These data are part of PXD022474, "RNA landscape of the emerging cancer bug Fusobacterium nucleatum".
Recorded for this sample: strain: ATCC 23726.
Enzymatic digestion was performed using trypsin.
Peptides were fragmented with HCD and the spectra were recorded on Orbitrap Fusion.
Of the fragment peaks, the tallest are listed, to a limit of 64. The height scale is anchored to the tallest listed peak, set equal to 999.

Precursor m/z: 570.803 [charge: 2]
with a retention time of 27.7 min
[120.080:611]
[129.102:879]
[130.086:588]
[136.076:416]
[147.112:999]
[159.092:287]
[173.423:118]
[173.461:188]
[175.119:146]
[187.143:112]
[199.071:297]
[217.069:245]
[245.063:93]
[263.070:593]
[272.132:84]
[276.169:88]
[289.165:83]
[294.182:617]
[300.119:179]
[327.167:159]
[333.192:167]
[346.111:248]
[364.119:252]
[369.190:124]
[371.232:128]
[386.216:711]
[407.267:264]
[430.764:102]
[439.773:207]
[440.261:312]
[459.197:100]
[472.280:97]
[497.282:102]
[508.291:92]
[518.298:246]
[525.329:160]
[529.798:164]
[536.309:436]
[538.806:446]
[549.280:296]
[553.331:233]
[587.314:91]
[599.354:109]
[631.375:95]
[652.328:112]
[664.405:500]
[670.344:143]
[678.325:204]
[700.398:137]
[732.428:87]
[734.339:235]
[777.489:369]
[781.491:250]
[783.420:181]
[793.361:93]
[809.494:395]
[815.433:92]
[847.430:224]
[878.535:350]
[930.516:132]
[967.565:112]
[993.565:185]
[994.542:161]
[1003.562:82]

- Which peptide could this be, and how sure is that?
  M[+15.9949]DTLKELFK
ID confidence: almost certain, 99%

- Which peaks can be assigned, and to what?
  147.11 = y1, 129.10 = y1-H2O, 294.18 = y2, 120.08 = F immonium, 263.07 = b2, 130.09 = y1-NH3, 664.41 = y5, 538.81 = precursor-CH4SO++, 536.31 = y4, 777.49 = y6, 878.54 = y7, 199.07 = b2-CH4SO, 407.27 = y3, 364.12 = b3, 346.11 = b3-H2O, 518.30 = y4-H2O, 734.34 = b6, 847.43 = b7, 439.77 = y7++, 993.57 = y8, 300.12 = b3-CH4SO, 670.34 = b6-CH4SO, 371.23 = LKE internal, 497.28 = y8++, 430.76 = y7-H2O++, 459.20 = b4-H2O, 472.28 = TLKE internal, 276.17 = y2-H2O

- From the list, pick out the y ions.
  y1, y2, y3, y4, y5, y6, y7 and y8.